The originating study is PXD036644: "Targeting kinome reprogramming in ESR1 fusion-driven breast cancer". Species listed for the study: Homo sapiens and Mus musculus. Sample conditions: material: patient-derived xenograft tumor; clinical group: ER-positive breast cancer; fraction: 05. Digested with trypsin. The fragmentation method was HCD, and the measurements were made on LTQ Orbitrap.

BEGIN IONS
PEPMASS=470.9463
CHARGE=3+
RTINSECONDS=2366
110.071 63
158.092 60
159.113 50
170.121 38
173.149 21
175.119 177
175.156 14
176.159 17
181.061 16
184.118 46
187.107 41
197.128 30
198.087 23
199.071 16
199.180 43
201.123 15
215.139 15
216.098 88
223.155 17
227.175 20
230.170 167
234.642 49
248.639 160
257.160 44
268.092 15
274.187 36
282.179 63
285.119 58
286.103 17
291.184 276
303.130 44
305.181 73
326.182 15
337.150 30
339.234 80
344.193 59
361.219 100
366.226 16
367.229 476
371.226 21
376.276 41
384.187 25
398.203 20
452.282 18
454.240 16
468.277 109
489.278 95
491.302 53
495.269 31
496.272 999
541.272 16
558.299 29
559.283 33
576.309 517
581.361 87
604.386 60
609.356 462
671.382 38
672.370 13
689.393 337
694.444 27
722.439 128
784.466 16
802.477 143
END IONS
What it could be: {"[+229.1629]-HEILLSQSVR": "99%"}
Mods: a TMT 6/10/11-plex tag on the N-terminus
Elemental formula: C59[13C]4H108N17[15N]O18
Monoisotopic mass: 1409.8194 Da
Share of listed intensity explained: 84%
Bonds covered: 9 of 9
Order taken from the database: none
What each peak is: 175.12: y_1, 274.19: y_2, 361.22: y_3, 489.28: y_4, 576.31: y_5, 689.39: y_6, 802.48: y_7, 367.23: b_1, 184.12: b_1^2, 496.27: b_2, 248.64: b_2^2, 609.36: b_3, 305.18: b_3^2, 722.44: b_4, 158.09: y_1-17, 257.16: y_2-17, 344.19: y_3-17, 558.30: y_5-18, 559.28: y_5-17, 671.38: y_6-18, 672.37: y_6-17, 784.47: y_7-18, 339.23: a_1, 468.28: a_2, 581.36: a_3, 694.44: a_4, 159.11: internal-SV-28, 187.11: internal-SV, 198.09: internal-SQ-18, 199.18: internal-IL-28, 201.12: internal-LS, 216.10: internal-SQ, 227.18: internal-IL, 285.12: internal-SQS-18, 303.13: internal-SQS, 110.07: immonium H, 230.17: tag ion